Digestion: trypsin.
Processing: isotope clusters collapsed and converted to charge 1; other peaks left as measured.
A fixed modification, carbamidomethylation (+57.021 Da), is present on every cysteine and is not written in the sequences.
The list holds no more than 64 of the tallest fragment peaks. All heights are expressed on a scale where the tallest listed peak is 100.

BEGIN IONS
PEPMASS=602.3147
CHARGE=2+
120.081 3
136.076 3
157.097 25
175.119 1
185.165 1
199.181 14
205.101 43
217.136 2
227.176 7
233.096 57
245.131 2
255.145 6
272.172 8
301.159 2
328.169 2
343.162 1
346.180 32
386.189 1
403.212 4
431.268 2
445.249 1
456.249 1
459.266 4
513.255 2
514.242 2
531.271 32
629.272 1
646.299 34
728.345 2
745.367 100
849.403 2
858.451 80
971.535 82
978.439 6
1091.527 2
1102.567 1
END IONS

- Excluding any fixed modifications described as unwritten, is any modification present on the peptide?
  The answer is no.

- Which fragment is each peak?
  175.119  y1
199.181  internal-LI-CO
205.101  a2
217.136  internal-ML-CO
227.176  internal-LI
233.096  b2
245.131  internal-ML
255.145  y2-NH3
272.172  y2
328.169  b3-H2O
343.162  internal-VDQ
346.180  b3
386.189  y3-NH3
403.212  y3
431.268  a4
456.249  internal-IVDQ
459.266  b4
514.242  y4-NH3
531.271  y4
629.272  y5-NH3
646.299  y5
728.345  y6-NH3
745.367  y6
858.451  y7
971.535  y8
1102.567  y9

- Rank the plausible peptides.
  TMLIVDQMPR - 99%

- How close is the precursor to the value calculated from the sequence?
  Calculated m/z: 602.3149; error: -0.3 ppm.

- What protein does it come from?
  Acyl-CoA synthetase family member 3, mitochondrial (LOC113494291, A0A7E5VJJ2, Trichoplusia ni), residues 614 to 623.

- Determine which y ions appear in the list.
  y1, y2, y3, y4, y5, y6, y7, y8 and y9.

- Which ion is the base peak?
  The peak at m/z 745.367 belongs to y6, i.e. the last 6 residues (VDQMPR), charge 1+.